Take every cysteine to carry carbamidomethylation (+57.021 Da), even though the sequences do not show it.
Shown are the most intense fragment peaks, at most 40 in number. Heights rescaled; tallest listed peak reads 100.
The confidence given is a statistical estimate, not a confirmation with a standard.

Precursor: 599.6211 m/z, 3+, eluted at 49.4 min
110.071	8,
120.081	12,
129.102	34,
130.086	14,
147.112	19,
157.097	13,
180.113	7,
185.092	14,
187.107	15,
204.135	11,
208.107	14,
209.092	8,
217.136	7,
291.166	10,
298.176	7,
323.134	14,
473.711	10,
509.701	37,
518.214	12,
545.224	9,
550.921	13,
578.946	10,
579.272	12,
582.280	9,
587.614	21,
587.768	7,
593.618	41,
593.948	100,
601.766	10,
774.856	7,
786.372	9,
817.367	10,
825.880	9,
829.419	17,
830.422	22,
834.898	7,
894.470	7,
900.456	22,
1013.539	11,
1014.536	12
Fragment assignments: y1 +K at 147.112, y2 +G at 204.135, y3 +S at 291.166, y15++ at 786.372, y16++ +P at 834.898, y1-H2O at 129.102, y1-NH3 at 130.086, y2-NH3 at 187.107, b2-H2O at 208.107, b2-NH3 at 209.092, b3-NH3 at 323.134, prec-H2O+++ at 593.618, prec-NH3+++ at 593.948
Top hit: QPNMILQGDAIVTSSGK + a calcium ion in place of two protons (+37.947 Da) (site open)
Certainty: about even
Other candidates: none found

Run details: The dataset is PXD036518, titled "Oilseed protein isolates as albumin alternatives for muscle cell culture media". Conditions of this sample: organism: Glycine max; material: soybean protein isolate; extract: alkaline extraction, acid precipitation, soluble at pH 7.2, ultrafiltration 3 kDa. Proteolysis: trypsin. Instrument used: Orbitrap Exploris 480. Fragmentation used: HCD.